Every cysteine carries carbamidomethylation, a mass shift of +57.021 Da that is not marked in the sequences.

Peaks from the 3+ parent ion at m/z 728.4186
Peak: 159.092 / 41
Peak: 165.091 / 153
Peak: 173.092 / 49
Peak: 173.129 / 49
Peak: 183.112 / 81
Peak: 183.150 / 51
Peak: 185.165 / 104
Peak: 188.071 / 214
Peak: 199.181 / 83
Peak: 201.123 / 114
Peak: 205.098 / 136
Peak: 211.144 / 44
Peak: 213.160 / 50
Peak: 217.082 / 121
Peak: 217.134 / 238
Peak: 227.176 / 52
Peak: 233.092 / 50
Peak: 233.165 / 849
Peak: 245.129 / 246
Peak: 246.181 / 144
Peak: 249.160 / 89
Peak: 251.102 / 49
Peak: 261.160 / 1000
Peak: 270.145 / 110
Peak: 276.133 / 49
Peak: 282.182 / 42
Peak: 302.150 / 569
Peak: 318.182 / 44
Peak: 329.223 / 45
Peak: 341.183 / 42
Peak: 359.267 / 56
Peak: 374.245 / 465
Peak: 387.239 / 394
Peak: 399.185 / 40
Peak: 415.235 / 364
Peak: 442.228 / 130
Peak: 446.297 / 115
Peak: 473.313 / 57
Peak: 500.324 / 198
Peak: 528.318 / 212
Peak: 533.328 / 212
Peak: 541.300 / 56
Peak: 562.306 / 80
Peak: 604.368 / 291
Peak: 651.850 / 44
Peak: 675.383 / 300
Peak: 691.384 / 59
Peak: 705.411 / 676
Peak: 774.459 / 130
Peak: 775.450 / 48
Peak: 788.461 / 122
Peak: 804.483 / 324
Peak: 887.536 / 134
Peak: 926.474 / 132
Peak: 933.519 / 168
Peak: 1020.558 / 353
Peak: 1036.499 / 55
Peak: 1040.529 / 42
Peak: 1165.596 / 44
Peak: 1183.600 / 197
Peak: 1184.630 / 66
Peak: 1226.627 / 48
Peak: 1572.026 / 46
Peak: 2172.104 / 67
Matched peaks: 246.18 y2 +VK; 359.27 y3 +L; 446.30 y4 +S; 533.33 y5 +S; 604.37 y6 +A; 705.41 y7 +T; 804.48 y8 +V; 933.52 y9 +E; 1020.56 y10 +S; 261.16 b2 +FL; 374.25 b3 +I; 473.31 b4 +V; 774.46 b7 +PFG; 887.54 b8 +L; 1165.60 y11-H2O; 233.17 a2; 173.09 internal TA; 173.13 internal VT-CO; 183.11 internal VT-H2O; 185.17 internal IV-CO; 199.18 internal LI-CO; 201.12 internal VT; 205.10 internal FG; 213.16 internal IV; 217.08 internal SE; 217.13 internal PF-CO; 227.18 internal LI; 233.09 internal YS-H2O; 245.13 internal PF; 251.10 internal YS; 302.15 internal PFG; 318.18 internal FGL; 415.24 internal PFGL; 528.32 internal PFGLL; 691.38 internal PFGLLY
Candidate: FLIVPFGLLYSEVTASSLVK
P(correct): 99%
Elemental formula: C106H167N21O28
Monoisotopic mass: 2182.2289 Da
Error: +2.3 ppm
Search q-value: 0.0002

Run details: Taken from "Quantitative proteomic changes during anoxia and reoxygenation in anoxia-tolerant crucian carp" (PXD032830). The study asks how the proteome of the anoxia-tolerant crucian carp responds to anoxia and reoxygenation. Brain, heart and liver from fish kept in normoxia, five days of anoxia, or five days of anoxia plus one day of reoxygenation (six fish per group) were analysed by label-free proteomics. Conditions of this sample: organism: Carassius carassius. The proteins underwent trypsin digestion. Instrument | Q Exactive.